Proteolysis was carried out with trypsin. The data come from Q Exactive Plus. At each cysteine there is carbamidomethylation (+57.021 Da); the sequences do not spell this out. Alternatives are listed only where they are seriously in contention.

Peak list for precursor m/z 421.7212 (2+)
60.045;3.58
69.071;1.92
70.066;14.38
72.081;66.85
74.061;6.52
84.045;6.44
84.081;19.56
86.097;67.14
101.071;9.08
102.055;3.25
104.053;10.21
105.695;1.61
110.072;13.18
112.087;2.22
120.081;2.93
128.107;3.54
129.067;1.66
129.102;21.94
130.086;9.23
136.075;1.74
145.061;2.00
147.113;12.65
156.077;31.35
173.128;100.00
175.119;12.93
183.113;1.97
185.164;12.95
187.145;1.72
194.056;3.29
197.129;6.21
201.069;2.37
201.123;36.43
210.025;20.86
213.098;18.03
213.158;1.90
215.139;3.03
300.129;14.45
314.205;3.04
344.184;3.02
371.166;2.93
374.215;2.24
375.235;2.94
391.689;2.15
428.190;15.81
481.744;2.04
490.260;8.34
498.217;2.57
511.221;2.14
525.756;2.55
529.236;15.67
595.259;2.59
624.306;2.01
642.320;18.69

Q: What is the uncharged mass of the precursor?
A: 841.428 Da, i.e. (m/z − 1.00728) × 2.

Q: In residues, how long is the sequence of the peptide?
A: Peptide length = 9 residues.

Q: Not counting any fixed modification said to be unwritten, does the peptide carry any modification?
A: No, nothing to report.

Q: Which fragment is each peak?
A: y1 at 156.077 | y2 at 213.098 | y3 at 300.129 | y4 at 371.166 | y5 at 428.190 | y6 at 529.236 | y7 at 642.320 | b2 at 201.123 | b3 at 314.205 | y6-18 at 511.221 | y7-18 at 624.306 | b2-18 at 183.113 | a1 at 74.061 | a2 at 173.128 | internal GA-28 at 101.071 | internal GA at 129.067 | internal SG at 145.061 | internal VL-28 at 185.164 | internal LT-28 at 187.145 | internal LT-18 at 197.129 | internal VL at 213.158 | internal LT at 215.139 | Imm-S at 60.045 | Imm-V at 72.081 | Imm-L/I at 86.097 | Imm-H at 110.072

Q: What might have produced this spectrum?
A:
1. TVLTGASGH, 99%

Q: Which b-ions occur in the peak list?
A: b2 and b3.

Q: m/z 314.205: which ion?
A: Ion b3 is the peak at m/z 314.205: the first 3 residues (TVL), charge 1+.

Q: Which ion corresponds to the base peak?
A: At m/z 173.128 the ion is a2, which denotes the first 2 residues (TV), charge 1+, minus CO.

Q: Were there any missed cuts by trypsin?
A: None present.